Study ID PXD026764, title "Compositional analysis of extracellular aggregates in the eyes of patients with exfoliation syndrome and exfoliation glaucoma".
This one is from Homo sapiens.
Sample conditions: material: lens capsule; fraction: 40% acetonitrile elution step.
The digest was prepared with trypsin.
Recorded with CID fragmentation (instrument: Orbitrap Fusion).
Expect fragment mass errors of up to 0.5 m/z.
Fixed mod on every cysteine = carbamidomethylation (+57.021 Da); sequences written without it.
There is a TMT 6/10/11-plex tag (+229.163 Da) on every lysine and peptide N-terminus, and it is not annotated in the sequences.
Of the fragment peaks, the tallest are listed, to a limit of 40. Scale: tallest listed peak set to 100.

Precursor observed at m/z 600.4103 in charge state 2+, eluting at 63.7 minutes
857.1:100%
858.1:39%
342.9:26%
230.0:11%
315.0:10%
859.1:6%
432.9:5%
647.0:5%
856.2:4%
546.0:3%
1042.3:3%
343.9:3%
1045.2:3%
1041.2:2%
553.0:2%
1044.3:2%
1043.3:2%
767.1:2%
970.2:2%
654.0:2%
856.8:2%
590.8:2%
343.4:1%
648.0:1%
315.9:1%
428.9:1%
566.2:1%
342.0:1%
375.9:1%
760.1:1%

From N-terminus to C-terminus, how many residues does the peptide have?
Number of residues: 7.

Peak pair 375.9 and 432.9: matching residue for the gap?
Taking the difference yields 57.0, in agreement with glycine (G), residue mass 57.0.

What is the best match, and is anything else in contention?
IPITLGK
Match confidence: near certain

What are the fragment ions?
857.1,y6
858.1,y6 iso1
342.9,b1
315.0,a1
432.9,y2
647.0,y4
546.0,y3
553.0,b3
767.1,b5
648.0,y4 iso1
375.9,y1

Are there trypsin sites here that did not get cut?
No.

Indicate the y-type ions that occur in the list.
y1, y2, y3, y4 and y6.